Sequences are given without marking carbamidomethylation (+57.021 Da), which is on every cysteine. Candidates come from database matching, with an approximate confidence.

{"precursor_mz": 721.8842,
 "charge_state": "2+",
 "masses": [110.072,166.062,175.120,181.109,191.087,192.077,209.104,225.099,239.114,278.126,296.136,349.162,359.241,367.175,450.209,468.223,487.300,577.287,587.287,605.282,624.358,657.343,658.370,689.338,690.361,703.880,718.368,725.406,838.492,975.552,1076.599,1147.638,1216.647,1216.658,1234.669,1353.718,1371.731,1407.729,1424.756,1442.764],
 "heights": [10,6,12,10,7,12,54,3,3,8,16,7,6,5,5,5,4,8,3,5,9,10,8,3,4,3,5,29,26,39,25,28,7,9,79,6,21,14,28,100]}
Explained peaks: 175.120 y1 +R, 359.241 y3 +AL, 487.300 y4 +Q, 624.358 y5 +H, 725.406 y6 +T, 838.492 y7 +L, 975.552 y8 +H, 1076.599 y9 +T, 1147.638 y10 +A, 1234.669 y11 +S, 1371.731 y12 +H, 209.104 b2 +AH, 296.136 b3 +S, 367.175 b4 +A, 468.223 b5 +T, 605.282 b6 +H, 718.368 b7 +L, 1216.658 y11-H2O, 1353.718 y12-H2O, 278.126 b3-H2O, 349.162 b4-H2O, 450.209 b5-H2O, 181.109 a2, 577.287 a6, 1442.764 parent, 225.099 int. HS, 239.114 int. TH, 110.072 immonium H
Best hit: AHSATHLTHQALR (very strong)
PTMs: none | Matched intensity: 84% | Cleavages seen: 11 of 12 | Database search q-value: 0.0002 | Species: Streptomyces rimosus | Measured neutral mass: 1441.754 Da | Order not shown by the fragments: A11-L12

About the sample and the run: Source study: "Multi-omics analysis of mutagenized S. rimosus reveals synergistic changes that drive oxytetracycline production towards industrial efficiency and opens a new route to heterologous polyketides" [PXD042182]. Organism(s): Streptomyces rimosus subsp. rimosus. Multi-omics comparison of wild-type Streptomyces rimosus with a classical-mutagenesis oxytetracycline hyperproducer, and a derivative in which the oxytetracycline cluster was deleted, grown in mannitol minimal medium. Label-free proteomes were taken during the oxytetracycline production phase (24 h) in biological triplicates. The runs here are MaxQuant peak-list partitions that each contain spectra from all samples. Sample details: material: cells. The sample was digested using trypsin. The spectra were recorded on Q Exactive HF. Where isotope peaks gave a fragment's charge, it was converted to its singly charged m/z.